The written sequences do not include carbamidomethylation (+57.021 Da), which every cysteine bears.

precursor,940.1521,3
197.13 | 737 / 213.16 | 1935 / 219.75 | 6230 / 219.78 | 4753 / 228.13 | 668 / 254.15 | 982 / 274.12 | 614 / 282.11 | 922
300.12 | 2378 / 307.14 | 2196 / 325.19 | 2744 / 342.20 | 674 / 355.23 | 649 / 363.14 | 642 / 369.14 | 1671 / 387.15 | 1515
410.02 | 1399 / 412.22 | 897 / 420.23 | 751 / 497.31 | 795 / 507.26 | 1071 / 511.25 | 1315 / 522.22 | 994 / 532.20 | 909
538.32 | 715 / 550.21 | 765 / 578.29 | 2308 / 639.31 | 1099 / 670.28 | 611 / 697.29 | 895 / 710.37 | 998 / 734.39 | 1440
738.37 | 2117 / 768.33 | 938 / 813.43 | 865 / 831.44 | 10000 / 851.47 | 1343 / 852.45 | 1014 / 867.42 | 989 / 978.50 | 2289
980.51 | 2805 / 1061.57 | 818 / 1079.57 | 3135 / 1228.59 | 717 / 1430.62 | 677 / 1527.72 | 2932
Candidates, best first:
#1 IVEPVQGEAGVIVPSDSYFPGVASLCK	very strong
Elemental formula: C127H200N30O40S | Calculated monoisotopic mass: 2817.4259 Da | Matched intensity: 62% | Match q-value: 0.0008 | Protein: Ornithine aminotransferase (OAT, Q6LFH8) | Organism: Plasmodium falciparum | Observed mass: 2817.434 Da | Peptide ends: one end was not made by the enzyme | Residues whose order the peaks leave open: I1-V2, P4-V5, Q6-E8, A9-G10, I12-V13, P14-D16, S17-Y18, G21-V22, C26-K27
What each peak is: int PV = 197.13, b2 = 213.16, int VQ = 228.13, int PGV = 254.15, int LC = 274.12, int PSD-H2O = 282.11, int PSD = 300.12, y2 = 307.14, int PVQ = 325.19, b3 = 342.20, int PGVAS = 412.22, y3 = 420.23, y4 = 507.26, int PVQGE = 511.25, b5 = 538.32, int PSDSY = 550.21, y5 = 578.29, y7 = 734.39, y8-H2O = 813.43, y8 = 831.44, b8 = 852.45, y9 = 978.50, b10 = 980.51, b11-H2O = 1061.57, b11 = 1079.57, y11 = 1228.59, y14 = 1527.72

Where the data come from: This one is from Plasmodium falciparum 3D7. Interaction partners of the Plasmodium falciparum RING-box protein Rbx1 were identified by Myc-Trap immunoprecipitation from parasites episomally expressing myc-tagged PfRbx1. Wild type D10 parasites processed the same way served as the control, with three experiments each. The proteins underwent trypsin digestion. MS2 spectra: HCD, acquired on Q Exactive HF.